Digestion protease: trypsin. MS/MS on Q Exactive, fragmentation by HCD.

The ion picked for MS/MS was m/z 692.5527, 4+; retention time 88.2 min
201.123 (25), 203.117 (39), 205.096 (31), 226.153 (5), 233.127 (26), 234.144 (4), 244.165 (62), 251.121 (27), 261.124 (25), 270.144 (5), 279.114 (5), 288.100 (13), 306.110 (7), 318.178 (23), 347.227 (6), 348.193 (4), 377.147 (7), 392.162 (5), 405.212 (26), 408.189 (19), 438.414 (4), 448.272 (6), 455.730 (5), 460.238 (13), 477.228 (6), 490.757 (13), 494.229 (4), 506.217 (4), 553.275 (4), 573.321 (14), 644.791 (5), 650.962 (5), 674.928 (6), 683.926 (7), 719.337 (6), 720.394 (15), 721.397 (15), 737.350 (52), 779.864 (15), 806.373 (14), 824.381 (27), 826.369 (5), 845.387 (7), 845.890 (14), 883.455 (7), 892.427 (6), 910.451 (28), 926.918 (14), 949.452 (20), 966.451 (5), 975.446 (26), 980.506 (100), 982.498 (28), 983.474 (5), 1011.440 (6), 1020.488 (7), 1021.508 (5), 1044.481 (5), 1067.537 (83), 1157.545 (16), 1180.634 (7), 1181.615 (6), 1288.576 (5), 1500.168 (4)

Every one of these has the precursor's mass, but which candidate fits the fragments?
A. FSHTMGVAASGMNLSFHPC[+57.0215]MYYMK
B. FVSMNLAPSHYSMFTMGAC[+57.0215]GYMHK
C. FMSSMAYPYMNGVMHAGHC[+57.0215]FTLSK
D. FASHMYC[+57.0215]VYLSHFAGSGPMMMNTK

Pick C, FMSSMAYPYMNGVMHAGHC[+57.0215]FTLSK.

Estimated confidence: 0.99
Explained peaks:
234.144 y_2 +SK
347.227 y_3 +L
448.272 y_4 +T
892.427 y_7 +HC[+57.0215]F
949.452 y_8 +G
1020.488 y_9 +A
1157.545 y_10 +H
1288.576 y_11 +M
644.791 y_11++
779.864 y_14++ +NGV
845.387 y_15++ +M
926.918 y_16++ +Y
975.446 y_17++ +P
279.114 b_2 +FM
737.350 y_6-H2O
966.451 y_17-H2O++
251.121 a_2
845.890 y_15++ 13C